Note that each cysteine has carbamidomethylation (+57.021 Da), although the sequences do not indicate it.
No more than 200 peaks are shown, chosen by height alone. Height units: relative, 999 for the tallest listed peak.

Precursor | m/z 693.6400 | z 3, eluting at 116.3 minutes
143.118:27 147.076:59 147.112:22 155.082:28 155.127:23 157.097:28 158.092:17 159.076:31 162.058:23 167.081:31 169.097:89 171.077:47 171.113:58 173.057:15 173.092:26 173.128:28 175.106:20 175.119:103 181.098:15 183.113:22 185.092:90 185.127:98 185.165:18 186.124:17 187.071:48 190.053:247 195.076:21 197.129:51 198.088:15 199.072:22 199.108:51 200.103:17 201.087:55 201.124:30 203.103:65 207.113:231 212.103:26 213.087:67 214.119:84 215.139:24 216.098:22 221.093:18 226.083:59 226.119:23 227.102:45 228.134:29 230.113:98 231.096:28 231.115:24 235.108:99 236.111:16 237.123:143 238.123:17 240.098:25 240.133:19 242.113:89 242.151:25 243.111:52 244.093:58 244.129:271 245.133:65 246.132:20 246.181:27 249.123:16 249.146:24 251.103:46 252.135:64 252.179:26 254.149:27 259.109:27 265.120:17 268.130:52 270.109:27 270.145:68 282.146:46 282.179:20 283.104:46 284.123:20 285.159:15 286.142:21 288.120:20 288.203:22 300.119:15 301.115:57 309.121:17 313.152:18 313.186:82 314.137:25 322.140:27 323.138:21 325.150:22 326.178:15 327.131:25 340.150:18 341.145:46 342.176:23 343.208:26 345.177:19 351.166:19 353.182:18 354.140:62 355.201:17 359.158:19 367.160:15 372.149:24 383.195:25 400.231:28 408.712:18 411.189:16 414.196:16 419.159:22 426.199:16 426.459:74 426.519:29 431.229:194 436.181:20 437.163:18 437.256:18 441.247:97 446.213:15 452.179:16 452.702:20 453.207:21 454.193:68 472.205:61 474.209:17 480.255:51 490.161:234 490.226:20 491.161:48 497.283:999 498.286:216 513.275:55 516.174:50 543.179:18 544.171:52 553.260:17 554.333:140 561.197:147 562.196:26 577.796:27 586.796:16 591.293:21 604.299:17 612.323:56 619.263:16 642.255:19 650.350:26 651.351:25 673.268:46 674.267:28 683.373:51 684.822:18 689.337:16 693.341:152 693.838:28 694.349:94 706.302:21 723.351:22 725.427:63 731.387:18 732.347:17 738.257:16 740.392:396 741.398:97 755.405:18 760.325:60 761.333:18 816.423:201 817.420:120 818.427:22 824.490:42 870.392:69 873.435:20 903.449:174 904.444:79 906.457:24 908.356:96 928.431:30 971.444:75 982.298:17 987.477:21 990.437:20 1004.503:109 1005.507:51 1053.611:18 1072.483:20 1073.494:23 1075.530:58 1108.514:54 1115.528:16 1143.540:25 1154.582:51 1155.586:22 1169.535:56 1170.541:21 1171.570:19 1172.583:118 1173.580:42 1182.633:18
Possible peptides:
1. [Acetyl]-M[Oxidation]ENGAVYSPTTEEDPGPAR 99%
Chemical formula: C86H131N23O35S
Calculated mass: 2077.8899 Da
Mass error: +4.0 ppm
Matched intensity: 29%
Backbone bonds with an ion: 11 of 18
From protein: CKLF-like MARVEL transmembrane domain-containing protein 6 (CMTM6, Q9NX76)
Residues: 1-19
Observed mass: 2077.898 Da
Ions assigned: {"158.092": "y1-NH3", "162.058": "a1", "175.119": "y1", "190.053": "b1", "226.119": "int. GPA", "228.134": "int. GAV", "243.111": "int. NGA", "249.146": "y5++", "252.135": "int. PGP", "268.130": "int. SPT-H2O", "270.109": "int. DPG", "283.104": "int. ENG-H2O", "286.142": "int. SPT", "301.115": "int. ENG", "326.178": "y3-NH3", "342.176": "int. NGAV", "343.208": "y3", "367.160": "int. DPGP", "372.149": "int. ENGA", "400.231": "y4", "480.255": "y5-NH3", "490.161": "b4", "491.161": "b4 M+1", "497.283": "y5", "498.286": "y5 M+1", "543.179": "b5-H2O", "544.171": "b5-NH3", "561.197": "b5", "562.196": "b5 M+1", "642.255": "b6-H2O", "673.268": "int. PTTEED", "674.267": "int. PTTEED M+1", "723.351": "y7-H2O", "870.392": "y8", "971.444": "y9", "1072.483": "y10", "1073.494": "y10 M+1", "1169.535": "y11", "1170.541": "y11 M+1"}

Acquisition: The biological material was derived from Homo sapiens. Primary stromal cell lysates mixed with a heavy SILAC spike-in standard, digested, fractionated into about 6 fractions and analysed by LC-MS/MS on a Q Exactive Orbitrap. Protein cleavage by trypsin. Fragmentation used: HCD.